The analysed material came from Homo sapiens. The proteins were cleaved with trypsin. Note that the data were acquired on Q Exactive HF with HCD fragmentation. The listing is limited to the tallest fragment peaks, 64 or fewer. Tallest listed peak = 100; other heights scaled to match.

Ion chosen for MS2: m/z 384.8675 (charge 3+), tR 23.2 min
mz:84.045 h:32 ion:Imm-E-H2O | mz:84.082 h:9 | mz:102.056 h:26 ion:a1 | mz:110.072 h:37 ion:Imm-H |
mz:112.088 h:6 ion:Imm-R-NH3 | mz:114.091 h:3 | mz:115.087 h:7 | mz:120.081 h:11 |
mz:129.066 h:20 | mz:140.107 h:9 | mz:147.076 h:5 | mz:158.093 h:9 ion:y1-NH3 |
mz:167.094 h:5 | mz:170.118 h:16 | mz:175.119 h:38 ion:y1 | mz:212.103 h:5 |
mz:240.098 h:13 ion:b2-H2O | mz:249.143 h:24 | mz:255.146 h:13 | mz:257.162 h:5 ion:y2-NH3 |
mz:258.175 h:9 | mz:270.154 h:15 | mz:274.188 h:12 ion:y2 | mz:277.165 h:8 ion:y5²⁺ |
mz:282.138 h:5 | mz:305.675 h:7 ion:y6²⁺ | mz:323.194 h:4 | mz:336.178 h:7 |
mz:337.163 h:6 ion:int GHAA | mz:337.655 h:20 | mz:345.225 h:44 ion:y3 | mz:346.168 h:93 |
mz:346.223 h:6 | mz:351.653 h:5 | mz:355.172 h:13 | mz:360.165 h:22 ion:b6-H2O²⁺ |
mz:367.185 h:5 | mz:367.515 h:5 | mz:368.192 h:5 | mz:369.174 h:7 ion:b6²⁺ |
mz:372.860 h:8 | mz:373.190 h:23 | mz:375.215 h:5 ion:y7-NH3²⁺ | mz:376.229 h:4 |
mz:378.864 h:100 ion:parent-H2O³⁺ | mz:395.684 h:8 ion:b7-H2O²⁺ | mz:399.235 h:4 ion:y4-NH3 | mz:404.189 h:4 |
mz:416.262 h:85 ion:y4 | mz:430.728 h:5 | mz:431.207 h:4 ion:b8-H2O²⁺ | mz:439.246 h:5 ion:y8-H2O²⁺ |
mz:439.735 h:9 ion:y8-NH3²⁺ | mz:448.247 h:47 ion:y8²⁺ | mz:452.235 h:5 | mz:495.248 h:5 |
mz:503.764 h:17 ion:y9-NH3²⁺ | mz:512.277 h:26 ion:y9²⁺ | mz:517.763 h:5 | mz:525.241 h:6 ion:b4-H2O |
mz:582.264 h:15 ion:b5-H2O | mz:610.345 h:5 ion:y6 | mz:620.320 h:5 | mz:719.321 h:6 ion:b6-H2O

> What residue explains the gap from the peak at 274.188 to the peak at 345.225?
The difference is 71.037, which corresponds to alanine (A), residue mass 71.037.

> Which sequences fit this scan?
#1 EQERGHAAVR, 99%